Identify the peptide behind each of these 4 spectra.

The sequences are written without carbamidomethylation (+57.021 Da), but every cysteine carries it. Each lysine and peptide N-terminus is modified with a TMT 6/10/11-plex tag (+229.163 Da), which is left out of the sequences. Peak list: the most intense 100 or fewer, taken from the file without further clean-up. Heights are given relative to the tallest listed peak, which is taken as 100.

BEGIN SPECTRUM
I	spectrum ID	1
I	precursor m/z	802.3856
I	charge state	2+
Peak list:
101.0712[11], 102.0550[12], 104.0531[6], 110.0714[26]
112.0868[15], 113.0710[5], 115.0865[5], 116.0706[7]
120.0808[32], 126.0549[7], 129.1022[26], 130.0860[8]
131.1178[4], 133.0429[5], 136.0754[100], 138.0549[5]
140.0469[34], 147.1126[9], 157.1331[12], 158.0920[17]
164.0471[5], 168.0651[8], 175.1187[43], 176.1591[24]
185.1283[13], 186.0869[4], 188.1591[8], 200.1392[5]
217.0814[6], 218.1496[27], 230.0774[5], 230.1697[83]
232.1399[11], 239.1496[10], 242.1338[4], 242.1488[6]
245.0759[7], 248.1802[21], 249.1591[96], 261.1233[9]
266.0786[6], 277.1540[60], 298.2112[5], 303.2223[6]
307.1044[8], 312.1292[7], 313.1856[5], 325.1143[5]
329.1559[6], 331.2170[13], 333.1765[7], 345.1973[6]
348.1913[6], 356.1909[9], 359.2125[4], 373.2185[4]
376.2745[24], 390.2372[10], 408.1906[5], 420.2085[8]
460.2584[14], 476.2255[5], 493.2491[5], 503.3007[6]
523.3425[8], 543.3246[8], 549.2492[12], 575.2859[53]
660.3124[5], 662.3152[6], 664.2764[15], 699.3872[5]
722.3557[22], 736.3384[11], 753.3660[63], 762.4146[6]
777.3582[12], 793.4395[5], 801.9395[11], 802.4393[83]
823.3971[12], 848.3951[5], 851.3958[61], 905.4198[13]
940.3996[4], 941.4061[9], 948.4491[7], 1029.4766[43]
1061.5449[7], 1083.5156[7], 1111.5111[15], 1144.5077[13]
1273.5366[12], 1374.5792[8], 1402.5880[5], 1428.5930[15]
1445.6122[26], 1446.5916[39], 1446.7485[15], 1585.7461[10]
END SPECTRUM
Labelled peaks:
y1 +R 175.1187
y2 +G 232.1399
y4 +FN 493.2491
y6 +PY 753.3660
y8 +FE 1029.4766
y9 +D 1144.5077
y10 +E 1273.5366
b1 +T 331.2170
b2 +E 460.2584
b3 +D 575.2859
b4 +F 722.3557
b5 +E 851.3958
b6 +P 948.4491
b7 +Y 1111.5111
y1-NH3 158.0920
y3-NH3 329.1559
y4-NH3 476.2255
y6-NH3 736.3384
a1 303.2223
a5 823.3971
a7 1083.5156
internal-PYF 408.1906
immonium E 102.0550
immonium R-NH3 112.0868
immonium F 120.0808
immonium Y 136.0754
intact tag 230.1697
Proposed peptide: TEDFEPYFNGR (prob. 0.99)
Share of listed intensity explained: 42%
Species: Nematostella vectensis

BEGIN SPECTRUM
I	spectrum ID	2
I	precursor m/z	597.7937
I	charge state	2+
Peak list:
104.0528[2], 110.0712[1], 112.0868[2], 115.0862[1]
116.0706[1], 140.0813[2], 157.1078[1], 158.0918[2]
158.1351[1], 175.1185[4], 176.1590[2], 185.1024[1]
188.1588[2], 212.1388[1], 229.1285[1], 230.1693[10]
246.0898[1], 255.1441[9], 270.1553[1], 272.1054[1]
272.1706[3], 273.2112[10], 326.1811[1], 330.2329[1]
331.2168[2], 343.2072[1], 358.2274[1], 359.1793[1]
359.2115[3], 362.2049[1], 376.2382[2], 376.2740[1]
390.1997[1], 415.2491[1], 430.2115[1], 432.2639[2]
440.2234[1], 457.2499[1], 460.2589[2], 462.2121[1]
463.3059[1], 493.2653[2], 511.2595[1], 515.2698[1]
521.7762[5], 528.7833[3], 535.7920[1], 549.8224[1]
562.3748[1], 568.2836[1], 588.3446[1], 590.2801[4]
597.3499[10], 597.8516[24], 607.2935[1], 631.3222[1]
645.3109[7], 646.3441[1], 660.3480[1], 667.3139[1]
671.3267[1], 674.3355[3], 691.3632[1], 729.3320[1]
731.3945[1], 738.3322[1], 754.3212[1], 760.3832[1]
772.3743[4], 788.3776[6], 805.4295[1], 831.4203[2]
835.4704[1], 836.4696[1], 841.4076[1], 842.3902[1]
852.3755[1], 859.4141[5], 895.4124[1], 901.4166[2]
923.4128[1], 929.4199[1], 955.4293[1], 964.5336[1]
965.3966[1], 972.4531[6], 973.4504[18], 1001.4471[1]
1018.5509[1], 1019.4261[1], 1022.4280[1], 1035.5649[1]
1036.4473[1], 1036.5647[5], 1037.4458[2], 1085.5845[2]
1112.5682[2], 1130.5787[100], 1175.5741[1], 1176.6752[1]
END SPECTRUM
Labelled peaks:
y1 +R 175.1185
y2 +P 272.1706
y3 +A 343.2072
y4 +N 457.2499
y4^2 229.1285
b1 +E 359.2115
b2 +T 460.2589
b3 +M(+15.99) 607.2935
b4 +M 738.3322
b5 +N 852.3755
b6 +A 923.4128
y1-H2O 157.1078
y1-NH3 158.0918
y2-NH3 255.1441
y3-NH3 326.1811
y4-NH3 440.2234
y6-CH4SO 671.3267
y7-CH4SO 772.3743
b4-CH4SO 674.3355
b5-CH4SO 788.3776
b6-CH4SO 859.4141
a1 331.2168
a2 432.2639
a6 895.4124
immonium M 104.0528
immonium R-NH3 112.0868
intact tag 230.1693
Proposed peptide: ETM(+15.99)MNAPR (prob. 0.85)
Share of listed intensity explained: 22%
Species: Nematostella vectensis

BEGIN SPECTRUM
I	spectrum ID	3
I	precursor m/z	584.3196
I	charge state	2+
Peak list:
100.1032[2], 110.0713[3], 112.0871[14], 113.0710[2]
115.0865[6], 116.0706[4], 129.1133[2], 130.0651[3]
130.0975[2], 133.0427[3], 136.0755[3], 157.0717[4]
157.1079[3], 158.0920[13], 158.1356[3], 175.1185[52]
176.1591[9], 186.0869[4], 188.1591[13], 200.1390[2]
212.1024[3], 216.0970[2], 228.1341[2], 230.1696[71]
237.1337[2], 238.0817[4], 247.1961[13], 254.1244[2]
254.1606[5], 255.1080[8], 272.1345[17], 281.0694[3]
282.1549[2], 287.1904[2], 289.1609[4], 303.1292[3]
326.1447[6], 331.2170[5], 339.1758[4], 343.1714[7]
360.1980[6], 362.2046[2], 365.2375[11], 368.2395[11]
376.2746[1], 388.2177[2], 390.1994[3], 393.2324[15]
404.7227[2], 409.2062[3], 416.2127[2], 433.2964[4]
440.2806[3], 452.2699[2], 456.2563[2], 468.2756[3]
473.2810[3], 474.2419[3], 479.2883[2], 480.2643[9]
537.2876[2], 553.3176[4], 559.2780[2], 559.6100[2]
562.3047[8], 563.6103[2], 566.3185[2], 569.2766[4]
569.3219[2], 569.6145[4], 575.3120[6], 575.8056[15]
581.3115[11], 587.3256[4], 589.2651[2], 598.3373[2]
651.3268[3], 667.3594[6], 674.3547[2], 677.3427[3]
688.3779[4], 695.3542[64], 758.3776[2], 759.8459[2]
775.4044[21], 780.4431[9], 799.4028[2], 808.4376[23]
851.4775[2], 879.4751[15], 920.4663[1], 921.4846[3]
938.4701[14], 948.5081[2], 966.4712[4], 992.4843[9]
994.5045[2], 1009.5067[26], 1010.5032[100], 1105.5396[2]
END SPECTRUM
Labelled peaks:
y1 +R 175.1185
y2 +N 289.1609
y3 +A 360.1980
y4 +I 473.2810
y5 +N 587.3256
y6 +T 688.3779
y7 +S 775.4044
b1 +Y 393.2324
b2 +S 480.2643
b3 +T 581.3115
b4 +N 695.3542
b5 +I 808.4376
b6 +A 879.4751
y1-H2O 157.1079
y1-NH3 158.0920
y2-NH3 272.1345
y3-NH3 343.1714
y4-NH3 456.2563
y7-NH3 758.3776
b4-H2O 677.3427
a1 365.2375
a2 452.2699
a3 553.3176
a4 667.3594
a5 780.4431
a6 851.4775
precursor-H2O^2 575.3120
precursor-NH3^2 575.8056
internal-AN 186.0869
internal-NI-CO 200.1390
internal-TN 216.0970
internal-NI 228.1341
internal-STN 303.1292
internal-STNI 416.2127
immonium R-NH3 112.0871
immonium R 129.1133
immonium Y 136.0755
intact tag 230.1696
Proposed peptide: YSTNIANR (prob. 0.99)
Share of listed intensity explained: 55%

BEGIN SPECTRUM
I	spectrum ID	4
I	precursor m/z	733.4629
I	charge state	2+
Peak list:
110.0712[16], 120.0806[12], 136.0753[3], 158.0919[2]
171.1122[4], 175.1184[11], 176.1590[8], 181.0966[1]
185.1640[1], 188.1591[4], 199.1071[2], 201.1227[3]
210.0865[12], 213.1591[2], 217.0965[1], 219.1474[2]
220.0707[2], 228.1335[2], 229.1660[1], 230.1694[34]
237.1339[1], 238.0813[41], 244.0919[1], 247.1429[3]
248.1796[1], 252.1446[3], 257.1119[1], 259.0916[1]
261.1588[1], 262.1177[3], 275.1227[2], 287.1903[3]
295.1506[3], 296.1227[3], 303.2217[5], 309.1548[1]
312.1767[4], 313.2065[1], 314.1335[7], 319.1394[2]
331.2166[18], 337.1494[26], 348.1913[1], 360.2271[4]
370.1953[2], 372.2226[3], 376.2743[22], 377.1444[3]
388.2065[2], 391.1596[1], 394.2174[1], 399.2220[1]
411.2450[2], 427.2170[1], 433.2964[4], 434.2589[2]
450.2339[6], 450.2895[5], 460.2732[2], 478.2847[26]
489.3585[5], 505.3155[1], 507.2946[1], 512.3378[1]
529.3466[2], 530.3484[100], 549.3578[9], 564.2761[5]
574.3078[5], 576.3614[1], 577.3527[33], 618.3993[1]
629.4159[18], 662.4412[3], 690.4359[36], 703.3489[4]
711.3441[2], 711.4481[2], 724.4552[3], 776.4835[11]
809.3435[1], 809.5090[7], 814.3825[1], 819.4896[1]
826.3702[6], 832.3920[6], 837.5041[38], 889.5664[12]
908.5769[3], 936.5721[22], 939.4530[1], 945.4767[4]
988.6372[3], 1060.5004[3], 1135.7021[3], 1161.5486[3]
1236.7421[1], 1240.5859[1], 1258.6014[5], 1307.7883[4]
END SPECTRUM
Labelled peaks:
y1 +K 376.2743
y2 +G 433.2964
y3 +P 530.3484
y4 +V 629.4159
y5 +F 776.4835
y6 +L 889.5664
y7 +V 988.6372
y8 +F 1135.7021
b1 +T 331.2166
b2 +F 478.2847
b3 +V 577.3527
b4 +L 690.4359
b5 +F 837.5041
b6 +V 936.5721
y3-H2O 512.3378
b2-H2O 460.2732
b5-H2O 819.4896
a1 303.2217
a2 450.2895
a3 549.3578
a4 662.4412
a5 809.5090
a6 908.5769
precursor-H2O^2 724.4552
internal-VL-CO 185.1640
internal-VL 213.1591
internal-FV-CO 219.1474
internal-FV 247.1429
internal-LF 261.1588
internal-FVL 360.2271
internal-FVLF 507.2946
immonium F 120.0806
intact tag 230.1694
Proposed peptide: TFVLFVPGK (prob. 0.99)
Share of listed intensity explained: 62%
Species: Nematostella vectensis

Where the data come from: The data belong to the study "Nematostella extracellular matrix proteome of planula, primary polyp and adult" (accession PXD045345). The sample was taken from Nematostella vectensis. The peptides come from proteins digested with trypsin. Measured on Q Exactive.